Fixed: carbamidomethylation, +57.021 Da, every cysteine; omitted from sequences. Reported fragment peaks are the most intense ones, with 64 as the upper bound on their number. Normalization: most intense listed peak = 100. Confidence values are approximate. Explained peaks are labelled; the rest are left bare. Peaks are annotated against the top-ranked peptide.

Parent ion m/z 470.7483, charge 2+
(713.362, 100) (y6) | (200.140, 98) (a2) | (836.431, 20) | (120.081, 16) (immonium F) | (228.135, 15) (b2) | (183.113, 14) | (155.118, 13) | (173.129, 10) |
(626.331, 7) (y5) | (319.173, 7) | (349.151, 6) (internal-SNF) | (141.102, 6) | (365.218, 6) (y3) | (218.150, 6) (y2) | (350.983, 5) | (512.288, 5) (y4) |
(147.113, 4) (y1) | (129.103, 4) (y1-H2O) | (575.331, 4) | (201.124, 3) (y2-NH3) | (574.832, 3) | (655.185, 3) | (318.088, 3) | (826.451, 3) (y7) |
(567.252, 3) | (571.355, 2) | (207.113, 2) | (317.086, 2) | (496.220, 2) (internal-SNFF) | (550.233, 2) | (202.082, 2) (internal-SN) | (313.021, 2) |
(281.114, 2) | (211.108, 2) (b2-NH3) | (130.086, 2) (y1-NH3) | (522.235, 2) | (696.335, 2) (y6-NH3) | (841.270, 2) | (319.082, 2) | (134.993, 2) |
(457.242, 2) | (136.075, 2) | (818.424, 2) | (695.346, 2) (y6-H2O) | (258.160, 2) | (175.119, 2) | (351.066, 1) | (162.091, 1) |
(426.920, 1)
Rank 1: NISNFFAK
Confidence in the match: 99%
Molecular formula: C44H65N11O12
Explained intensity: 70%
Bond coverage: 7 of 7
From protein: Sentrin-specific protease 6 (SENP6, Q9GZR1)
Taxon: Homo sapiens

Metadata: The sample was sourced from Homo sapiens. Ion dissociation was performed by HCD.